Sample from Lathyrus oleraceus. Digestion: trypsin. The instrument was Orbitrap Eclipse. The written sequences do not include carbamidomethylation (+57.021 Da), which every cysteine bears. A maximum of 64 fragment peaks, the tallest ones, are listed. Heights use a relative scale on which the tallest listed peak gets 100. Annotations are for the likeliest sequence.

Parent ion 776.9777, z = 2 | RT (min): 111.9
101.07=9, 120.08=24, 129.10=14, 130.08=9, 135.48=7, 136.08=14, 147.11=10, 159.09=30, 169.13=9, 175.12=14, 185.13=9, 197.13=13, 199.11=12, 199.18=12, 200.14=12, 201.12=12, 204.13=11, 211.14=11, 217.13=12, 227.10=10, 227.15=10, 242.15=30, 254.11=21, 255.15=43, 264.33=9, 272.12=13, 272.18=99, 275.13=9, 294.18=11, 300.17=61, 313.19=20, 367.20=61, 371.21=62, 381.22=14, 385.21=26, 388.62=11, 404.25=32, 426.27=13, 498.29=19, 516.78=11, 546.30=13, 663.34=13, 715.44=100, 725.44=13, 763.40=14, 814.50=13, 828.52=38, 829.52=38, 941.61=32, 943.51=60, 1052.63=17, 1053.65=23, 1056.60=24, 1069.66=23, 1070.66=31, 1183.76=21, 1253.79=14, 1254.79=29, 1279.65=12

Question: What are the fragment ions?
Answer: y1 +K (147.11) | y2 +G (204.13) | y4 +SI (404.25) | y7 +PTI (715.44) | y8 +L (828.52) | y9 +L (941.61) | y10 +Q (1069.66) | y12 +AL (1253.79) | b2 +WL (300.17) | b3 +A (371.21) | b6 +LQL (725.44) | y1-H2O (129.10) | y1-NH3 (130.08) | y10-NH3 (1052.63) | a2 (272.18) | internal LA (185.13) | internal PT (199.11) | internal IS (201.12) | internal LP (211.14) | internal LQ (242.15) | internal ALQ (313.19) | immonium Q (101.07) | immonium W (159.09) | y8 isotope (829.52) | y10 isotope (1070.66)

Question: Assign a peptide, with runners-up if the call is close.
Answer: {"WLALQLLPTISIGK": "99%"}

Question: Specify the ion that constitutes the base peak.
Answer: Ion: y7. m/z: 715.44. Corresponds to the last 7 residues (PTISIGK), charge 1+.

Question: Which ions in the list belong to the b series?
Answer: b2, b3 and b6.